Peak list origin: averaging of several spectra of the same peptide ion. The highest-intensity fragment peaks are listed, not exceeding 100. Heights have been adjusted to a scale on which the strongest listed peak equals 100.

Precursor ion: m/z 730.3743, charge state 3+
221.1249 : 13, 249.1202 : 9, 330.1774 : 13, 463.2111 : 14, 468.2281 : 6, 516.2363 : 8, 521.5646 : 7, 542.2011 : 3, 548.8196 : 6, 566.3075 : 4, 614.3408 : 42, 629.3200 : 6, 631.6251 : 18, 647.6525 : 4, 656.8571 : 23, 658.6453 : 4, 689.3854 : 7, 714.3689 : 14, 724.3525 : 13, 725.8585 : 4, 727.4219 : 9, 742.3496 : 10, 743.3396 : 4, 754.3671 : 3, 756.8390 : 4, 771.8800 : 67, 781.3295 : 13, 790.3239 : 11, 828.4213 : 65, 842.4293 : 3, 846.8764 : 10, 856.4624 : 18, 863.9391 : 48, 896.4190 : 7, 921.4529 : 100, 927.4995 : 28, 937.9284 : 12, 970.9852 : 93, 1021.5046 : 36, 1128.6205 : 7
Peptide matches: {"FTVDAIDDTDIVEDVLRPR": "99%"}
Modified residues: none; Chemical formula: C95H153N25O34; Calculated monoisotopic mass: 2188.1012 Da; Share of listed intensity explained: 68%; Backbone bonds with an ion: 9 of 18; Order taken from the database: T9-D10, I11-R19
Fragment matches:
221.1249: a2
249.1202: b2
330.1774: b3-H2O
463.2111: b4
516.2363: b5-H2O
548.8196: y9++
629.3200: b6-H2O
647.6525: y17+++
656.8571: y11++
714.3689: y12++
771.8800: y13++
828.4213: y14++
863.9391: y15++
921.4529: y16++
970.9852: y17++
1021.5046: y18++

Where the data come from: Sample origin: Zea mays. These are CID spectra.